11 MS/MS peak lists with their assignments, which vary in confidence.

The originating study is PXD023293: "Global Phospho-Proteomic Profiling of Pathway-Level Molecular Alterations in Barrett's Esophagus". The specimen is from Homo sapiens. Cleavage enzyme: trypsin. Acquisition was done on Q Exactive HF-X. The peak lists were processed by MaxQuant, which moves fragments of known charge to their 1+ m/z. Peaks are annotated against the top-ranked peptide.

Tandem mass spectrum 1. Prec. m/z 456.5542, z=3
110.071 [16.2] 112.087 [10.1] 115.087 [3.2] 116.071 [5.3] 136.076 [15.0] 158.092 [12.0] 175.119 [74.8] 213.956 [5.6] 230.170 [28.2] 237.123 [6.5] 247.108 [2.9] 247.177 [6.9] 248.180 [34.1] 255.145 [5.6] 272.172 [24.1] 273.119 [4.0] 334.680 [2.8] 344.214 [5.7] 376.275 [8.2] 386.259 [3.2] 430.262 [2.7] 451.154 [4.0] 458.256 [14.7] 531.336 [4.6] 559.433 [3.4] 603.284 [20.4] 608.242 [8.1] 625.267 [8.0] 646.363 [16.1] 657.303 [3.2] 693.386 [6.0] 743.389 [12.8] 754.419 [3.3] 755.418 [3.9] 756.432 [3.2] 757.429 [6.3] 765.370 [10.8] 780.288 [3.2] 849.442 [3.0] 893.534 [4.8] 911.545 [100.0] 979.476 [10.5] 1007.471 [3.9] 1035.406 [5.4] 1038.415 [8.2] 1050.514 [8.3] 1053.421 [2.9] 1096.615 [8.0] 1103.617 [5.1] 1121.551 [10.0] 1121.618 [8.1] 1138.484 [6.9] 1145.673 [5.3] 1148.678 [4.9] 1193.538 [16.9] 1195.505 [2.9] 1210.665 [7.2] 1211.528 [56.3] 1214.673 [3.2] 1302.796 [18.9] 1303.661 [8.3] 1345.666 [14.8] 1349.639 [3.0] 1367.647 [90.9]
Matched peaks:
* 112.087 = R-NH3 immonium
* 158.092 = y1-NH3
* 175.119 = y1
* 230.170 = intact tag
* 273.119 = y2-NH3
* 344.214 = b2
* 430.262 = a3
* 458.256 = b3
* 603.284 = y7
* 765.370 = b6
* 780.288 = y9-NH3
* 979.476 = a10
* 1007.471 = b10
* 1193.538 = b12
* 1367.647 = prec
Call: [TMT6plex]-GGNIGDGGGAADR plus a sodium ion in place of a proton (+21.982 Da), site not determined
Chance of being right: 0.40

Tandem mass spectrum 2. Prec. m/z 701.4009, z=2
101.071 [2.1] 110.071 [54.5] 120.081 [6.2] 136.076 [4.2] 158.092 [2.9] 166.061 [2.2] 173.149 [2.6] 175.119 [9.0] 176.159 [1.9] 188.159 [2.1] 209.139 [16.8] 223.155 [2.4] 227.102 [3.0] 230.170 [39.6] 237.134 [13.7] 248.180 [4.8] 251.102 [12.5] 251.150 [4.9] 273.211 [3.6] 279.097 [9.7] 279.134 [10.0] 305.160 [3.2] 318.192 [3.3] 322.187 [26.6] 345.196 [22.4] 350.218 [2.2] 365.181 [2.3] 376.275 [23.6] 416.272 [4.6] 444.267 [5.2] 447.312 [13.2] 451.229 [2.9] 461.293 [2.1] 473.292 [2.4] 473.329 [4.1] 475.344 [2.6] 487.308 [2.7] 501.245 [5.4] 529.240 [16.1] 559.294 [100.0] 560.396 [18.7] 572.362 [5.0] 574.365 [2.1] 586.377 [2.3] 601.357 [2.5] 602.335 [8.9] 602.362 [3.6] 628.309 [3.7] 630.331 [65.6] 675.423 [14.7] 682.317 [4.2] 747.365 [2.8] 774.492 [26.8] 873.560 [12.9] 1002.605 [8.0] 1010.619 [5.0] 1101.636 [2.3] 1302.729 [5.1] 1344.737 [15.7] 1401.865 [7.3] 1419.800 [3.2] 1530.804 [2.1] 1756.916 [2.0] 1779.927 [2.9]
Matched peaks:
* 110.071 = H immonium
* 136.076 = Y immonium
* 230.170 = intact tag
* 251.102 = a2
* 279.097 = b2
* 350.218 = int. IHV
* 376.275 = y1
* 447.312 = y2
* 451.229 = int. HVVD
* 501.245 = a4
* 529.240 = b4
* 560.396 = y3
* 628.309 = b5
* 675.423 = y4
* 774.492 = y5
* 873.560 = y6
* 1010.619 = y7
Call: DYIHVVDLAK[TMT6plex]
Chance of being right: 0.99

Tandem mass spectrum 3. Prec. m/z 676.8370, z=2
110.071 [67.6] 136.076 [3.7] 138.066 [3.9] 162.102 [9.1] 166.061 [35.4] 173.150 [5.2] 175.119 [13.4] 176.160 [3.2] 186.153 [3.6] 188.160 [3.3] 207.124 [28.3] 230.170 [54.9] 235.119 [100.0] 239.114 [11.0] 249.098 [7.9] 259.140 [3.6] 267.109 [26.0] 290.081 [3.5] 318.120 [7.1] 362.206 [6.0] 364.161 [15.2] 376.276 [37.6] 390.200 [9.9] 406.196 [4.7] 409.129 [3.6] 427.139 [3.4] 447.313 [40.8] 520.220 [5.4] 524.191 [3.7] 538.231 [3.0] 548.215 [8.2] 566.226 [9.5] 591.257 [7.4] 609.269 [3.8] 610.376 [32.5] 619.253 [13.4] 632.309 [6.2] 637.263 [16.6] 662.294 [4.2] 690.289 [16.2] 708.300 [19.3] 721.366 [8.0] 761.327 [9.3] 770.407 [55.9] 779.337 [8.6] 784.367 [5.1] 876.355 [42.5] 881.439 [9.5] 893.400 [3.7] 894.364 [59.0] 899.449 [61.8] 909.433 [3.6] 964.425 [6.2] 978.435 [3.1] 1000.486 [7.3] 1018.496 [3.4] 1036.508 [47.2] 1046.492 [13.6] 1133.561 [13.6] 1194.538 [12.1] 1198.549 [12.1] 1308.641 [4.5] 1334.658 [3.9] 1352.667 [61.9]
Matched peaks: no assignments
Call: not identified

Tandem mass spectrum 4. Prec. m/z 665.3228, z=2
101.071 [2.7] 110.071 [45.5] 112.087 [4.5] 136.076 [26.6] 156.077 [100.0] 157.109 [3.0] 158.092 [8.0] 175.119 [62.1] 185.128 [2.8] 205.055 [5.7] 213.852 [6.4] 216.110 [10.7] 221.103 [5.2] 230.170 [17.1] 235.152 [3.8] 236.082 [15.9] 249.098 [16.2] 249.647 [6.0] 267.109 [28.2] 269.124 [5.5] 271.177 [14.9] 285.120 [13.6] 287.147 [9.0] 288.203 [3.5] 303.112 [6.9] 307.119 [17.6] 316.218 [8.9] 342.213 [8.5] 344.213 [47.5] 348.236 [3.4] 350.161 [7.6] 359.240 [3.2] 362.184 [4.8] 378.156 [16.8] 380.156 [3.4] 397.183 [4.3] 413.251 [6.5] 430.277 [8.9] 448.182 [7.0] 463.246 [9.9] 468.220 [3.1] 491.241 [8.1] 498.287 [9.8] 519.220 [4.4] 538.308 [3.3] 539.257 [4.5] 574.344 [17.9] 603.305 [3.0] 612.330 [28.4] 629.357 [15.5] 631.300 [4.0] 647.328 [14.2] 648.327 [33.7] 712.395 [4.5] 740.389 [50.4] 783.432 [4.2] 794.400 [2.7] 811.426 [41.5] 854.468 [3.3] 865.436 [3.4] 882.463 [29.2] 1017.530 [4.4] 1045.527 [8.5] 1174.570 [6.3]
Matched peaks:
* 101.071 = Q immonium
* 110.071 = H immonium
* 136.076 = Y immonium
* 156.077 = y1
* 230.170 = intact tag
* 267.109 = y2-H2O
* 269.124 = int. PGN
* 285.120 = y2
* 316.218 = a1
* 344.213 = b1
* 397.183 = int. PGNQ
* 448.182 = y3
* 468.220 = int. PGNQA
* 498.287 = b3
* 519.220 = y4
* 539.257 = int. PGNQAA
* 612.330 = b4
* 712.395 = a5
* 740.389 = b5
* 783.432 = a6
* 794.400 = b6-NH3
* 811.426 = b6
* 854.468 = a7
* 865.436 = b7-NH3
* 882.463 = b7
* 1017.530 = a8
* 1045.527 = b8
* 1174.570 = b9
Call: [TMT6plex]-NPGNQAAYEH
Chance of being right: 0.99

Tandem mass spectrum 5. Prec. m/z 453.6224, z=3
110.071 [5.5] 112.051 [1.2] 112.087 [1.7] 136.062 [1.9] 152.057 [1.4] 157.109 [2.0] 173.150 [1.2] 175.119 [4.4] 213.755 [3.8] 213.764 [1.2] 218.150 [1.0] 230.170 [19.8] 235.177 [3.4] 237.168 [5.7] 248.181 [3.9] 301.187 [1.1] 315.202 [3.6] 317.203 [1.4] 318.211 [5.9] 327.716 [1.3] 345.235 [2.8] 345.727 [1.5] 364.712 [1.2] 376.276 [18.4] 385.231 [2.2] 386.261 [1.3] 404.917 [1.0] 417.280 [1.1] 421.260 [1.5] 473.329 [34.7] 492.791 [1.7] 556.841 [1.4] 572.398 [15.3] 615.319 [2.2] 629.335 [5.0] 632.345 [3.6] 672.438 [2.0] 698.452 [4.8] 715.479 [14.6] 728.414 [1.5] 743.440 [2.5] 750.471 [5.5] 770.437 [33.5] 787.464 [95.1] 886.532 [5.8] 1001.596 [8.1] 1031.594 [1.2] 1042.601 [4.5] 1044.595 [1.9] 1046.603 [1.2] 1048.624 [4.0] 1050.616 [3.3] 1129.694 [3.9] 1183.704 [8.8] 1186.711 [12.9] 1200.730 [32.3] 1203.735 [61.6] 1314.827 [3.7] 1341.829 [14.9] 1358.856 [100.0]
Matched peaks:
* 112.087 = R-NH3 immonium
* 230.170 = intact tag
* 237.168 = y2^2+
* 327.716 = b4-H2O^2+
* 376.276 = y1
* 385.231 = b5-H2O^2+
* 473.329 = y2
* 572.398 = y3
* 672.438 = b4
* 770.437 = b5-NH3
* 787.464 = b5
* 886.532 = b6
* 1358.856 = prec
Call: RK[TMT6plex]GTDVPK[TMT6plex]
Chance of being right: 0.95

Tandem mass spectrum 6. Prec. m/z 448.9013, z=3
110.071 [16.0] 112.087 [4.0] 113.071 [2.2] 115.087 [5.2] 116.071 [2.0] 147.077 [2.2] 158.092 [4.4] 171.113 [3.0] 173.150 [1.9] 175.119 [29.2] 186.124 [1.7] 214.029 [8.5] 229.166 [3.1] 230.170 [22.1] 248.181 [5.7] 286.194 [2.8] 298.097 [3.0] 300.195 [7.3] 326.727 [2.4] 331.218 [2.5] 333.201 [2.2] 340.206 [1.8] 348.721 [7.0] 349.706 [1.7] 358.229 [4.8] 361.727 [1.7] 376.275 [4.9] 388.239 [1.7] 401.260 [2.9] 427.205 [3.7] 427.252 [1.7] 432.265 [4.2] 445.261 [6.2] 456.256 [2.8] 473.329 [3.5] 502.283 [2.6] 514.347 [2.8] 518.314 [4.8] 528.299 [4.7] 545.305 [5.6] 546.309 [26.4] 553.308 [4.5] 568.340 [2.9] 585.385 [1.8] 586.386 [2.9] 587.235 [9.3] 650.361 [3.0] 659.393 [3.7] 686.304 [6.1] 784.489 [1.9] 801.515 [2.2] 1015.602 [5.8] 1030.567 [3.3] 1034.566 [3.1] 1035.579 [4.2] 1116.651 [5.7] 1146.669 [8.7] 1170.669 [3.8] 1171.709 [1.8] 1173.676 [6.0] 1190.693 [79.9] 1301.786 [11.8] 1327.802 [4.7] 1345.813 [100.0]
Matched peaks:
* 110.071 = H immonium
* 112.087 = R-NH3 immonium
* 158.092 = y1-NH3
* 175.119 = y1
* 230.170 = intact tag
* 358.229 = b1
* 427.205 = y3
* 427.252 = b2-H2O
* 445.261 = b2
* 518.314 = a3
* 528.299 = b3-H2O
* 546.309 = b3
* 587.235 = y4
* 659.393 = b4
* 686.304 = y5
Call: [TMT6plex]-QSTIVC[Carbamidomethyl]HN[Deamidated]R
Chance of being right: 0.98

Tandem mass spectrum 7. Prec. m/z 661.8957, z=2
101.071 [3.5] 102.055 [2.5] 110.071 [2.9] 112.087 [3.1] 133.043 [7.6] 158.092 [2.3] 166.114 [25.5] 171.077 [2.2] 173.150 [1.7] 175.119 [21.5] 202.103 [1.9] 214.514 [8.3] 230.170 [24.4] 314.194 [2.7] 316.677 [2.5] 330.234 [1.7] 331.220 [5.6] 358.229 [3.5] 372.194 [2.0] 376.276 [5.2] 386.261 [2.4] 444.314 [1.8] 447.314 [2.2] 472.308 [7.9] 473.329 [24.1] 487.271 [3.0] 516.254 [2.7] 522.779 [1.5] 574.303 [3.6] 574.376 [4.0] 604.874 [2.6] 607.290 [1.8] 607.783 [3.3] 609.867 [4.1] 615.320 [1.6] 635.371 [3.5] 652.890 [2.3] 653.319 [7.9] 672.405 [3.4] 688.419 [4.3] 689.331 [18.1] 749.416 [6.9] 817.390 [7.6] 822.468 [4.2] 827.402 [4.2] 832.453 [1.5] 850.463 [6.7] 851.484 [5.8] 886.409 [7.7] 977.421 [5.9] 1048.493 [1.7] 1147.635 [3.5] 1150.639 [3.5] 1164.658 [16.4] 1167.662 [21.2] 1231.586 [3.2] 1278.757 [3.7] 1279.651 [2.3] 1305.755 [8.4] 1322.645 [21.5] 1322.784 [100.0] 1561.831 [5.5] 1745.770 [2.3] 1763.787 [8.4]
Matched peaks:
* 230.170 = intact tag
* 376.276 = y1
* 444.314 = a2
* 472.308 = b2
* 473.329 = y2
* 574.376 = y3
* 604.874 = y6^2+
* 635.371 = b3
* 652.890 = prec-H2O^2+
* 688.419 = y4
* 749.416 = b4
* 822.468 = a5
* 832.453 = b5-H2O
* 850.463 = b5
* 851.484 = y5
* 1322.784 = prec
Call: NK[TMT6plex]YNTPK[TMT6plex]
Chance of being right: 0.99

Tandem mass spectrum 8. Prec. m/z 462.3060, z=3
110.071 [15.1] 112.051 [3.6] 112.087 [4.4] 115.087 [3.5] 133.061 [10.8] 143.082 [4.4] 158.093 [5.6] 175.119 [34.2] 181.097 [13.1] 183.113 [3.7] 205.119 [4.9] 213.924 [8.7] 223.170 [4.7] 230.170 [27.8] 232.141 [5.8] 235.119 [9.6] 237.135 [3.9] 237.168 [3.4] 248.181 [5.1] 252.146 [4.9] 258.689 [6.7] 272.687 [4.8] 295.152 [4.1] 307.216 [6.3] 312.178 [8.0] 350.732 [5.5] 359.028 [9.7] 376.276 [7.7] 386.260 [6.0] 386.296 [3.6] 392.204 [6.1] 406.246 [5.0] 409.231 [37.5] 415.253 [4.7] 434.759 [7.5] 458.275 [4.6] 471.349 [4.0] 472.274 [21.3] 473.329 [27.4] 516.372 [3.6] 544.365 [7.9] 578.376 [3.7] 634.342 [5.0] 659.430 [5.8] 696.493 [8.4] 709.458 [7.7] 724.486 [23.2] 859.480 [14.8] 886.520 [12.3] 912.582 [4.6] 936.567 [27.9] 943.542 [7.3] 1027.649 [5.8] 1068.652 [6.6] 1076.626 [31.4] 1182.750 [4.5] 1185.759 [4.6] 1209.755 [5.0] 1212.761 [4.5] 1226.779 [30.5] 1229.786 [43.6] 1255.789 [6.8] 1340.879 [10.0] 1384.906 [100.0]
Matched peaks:
* 112.087 = R-NH3 immonium
* 230.170 = intact tag
* 237.168 = y2^2+
* 376.276 = y1
* 471.349 = b2
* 473.329 = y2
* 659.430 = b4
* 709.458 = y4-NH3
* 912.582 = b6
* 1384.906 = prec
Call: LK[TMT6plex]STPRPK[TMT6plex]
Chance of being right: 0.50

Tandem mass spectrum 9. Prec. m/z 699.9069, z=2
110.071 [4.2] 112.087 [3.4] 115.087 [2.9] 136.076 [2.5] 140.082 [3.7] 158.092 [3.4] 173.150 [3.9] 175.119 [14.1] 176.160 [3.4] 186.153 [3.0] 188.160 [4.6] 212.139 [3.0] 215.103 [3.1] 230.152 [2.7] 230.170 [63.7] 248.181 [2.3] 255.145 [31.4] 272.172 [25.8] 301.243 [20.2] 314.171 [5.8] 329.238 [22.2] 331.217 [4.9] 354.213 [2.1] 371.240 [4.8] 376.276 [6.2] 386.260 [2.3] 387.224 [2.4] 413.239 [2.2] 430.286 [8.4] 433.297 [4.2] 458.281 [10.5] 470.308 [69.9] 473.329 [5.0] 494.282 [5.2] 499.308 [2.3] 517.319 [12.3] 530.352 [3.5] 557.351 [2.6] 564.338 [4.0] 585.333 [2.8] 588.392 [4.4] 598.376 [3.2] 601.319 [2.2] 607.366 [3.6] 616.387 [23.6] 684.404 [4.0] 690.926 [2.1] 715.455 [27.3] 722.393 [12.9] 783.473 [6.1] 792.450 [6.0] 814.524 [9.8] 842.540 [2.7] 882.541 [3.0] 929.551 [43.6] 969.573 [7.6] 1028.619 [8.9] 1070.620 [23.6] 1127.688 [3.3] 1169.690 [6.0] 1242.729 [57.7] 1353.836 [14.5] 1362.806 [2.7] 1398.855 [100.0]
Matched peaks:
* 136.076 = Y immonium
* 230.170 = intact tag
* 331.217 = b1
* 376.276 = y1
* 433.297 = y2
* 494.282 = b2
* 564.338 = y3
* 607.366 = b3
* 722.393 = b4
* 792.450 = y5
Call: [TMT6plex]-TYLN[Deamidated]LMGK[TMT6plex]
Chance of being right: 0.90

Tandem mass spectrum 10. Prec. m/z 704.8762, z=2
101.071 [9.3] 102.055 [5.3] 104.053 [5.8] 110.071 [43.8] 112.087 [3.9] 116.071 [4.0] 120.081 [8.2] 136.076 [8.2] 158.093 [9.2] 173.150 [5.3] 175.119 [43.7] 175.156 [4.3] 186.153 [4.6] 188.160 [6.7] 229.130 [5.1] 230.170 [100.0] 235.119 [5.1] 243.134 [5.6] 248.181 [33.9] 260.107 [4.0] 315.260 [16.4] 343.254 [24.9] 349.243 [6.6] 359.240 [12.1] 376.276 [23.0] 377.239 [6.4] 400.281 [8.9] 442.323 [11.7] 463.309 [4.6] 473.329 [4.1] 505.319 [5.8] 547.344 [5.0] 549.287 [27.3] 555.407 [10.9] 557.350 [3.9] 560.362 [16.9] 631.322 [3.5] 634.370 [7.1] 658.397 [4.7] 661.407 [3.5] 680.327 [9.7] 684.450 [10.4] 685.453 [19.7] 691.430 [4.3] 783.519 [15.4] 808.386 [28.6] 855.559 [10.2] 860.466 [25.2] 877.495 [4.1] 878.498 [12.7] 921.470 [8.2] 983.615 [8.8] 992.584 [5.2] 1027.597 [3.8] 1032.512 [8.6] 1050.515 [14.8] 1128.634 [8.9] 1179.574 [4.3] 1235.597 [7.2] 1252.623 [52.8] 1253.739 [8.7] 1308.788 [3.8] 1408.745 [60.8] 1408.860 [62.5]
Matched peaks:
* 101.071 = Q immonium
* 102.055 = E immonium
* 104.053 = M immonium
* 112.087 = R-NH3 immonium
* 120.081 = F immonium
* 158.093 = y1-NH3
* 175.119 = y1
* 229.130 = y2-NH3
* 230.170 = intact tag
* 349.243 = a1
* 359.240 = y3
* 377.239 = b1
* 549.287 = b3
* 680.327 = b4
* 808.386 = b5
* 860.466 = y7
* 921.470 = b6
* 1032.512 = y9
* 1050.515 = b7
* 1408.745 = prec
Call: [TMT6plex]-FGDMQIELAR
Chance of being right: 0.99

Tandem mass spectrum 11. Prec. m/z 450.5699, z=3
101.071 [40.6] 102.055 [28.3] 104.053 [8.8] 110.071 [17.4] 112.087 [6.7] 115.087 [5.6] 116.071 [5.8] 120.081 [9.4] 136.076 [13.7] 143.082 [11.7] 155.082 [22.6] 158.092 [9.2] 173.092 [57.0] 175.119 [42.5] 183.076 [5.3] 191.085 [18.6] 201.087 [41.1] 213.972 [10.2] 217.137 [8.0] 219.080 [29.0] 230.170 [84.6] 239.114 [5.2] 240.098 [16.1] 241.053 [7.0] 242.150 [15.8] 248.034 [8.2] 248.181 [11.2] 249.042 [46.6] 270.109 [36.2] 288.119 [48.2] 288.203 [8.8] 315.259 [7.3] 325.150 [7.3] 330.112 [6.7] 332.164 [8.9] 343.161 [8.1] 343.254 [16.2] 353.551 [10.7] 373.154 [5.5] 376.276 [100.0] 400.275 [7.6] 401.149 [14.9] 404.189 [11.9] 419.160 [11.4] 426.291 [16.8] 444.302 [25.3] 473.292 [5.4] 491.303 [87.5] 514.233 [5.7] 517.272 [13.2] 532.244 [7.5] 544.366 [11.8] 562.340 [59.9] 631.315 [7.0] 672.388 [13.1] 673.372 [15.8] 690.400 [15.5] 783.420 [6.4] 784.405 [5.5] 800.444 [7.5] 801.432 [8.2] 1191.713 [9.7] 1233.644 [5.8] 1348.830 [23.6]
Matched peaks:
* 101.071 = Q immonium
* 102.055 = E immonium
* 104.053 = M immonium
* 173.092 = a2
* 183.076 = b2-H2O
* 191.085 = int. SM-CO
* 201.087 = b2
* 219.080 = int. SM
* 230.170 = intact tag
* 242.150 = int. LQ
* 270.109 = b3-H2O
* 288.119 = b3
* 332.164 = int. SML
* 376.276 = y1
* 401.149 = b4-H2O
* 419.160 = b4
* 473.292 = y2-H2O
* 491.303 = y2
* 514.233 = b5-H2O
* 532.244 = b5
* 562.340 = y3
* 631.315 = y9-NH3^2+
* 672.388 = y4-H2O
* 673.372 = y4-NH3
* 690.400 = y4
* 800.444 = y5-H2O
* 801.432 = y5-NH3
Call: AESMLQQADK[TMT6plex]
Chance of being right: 0.99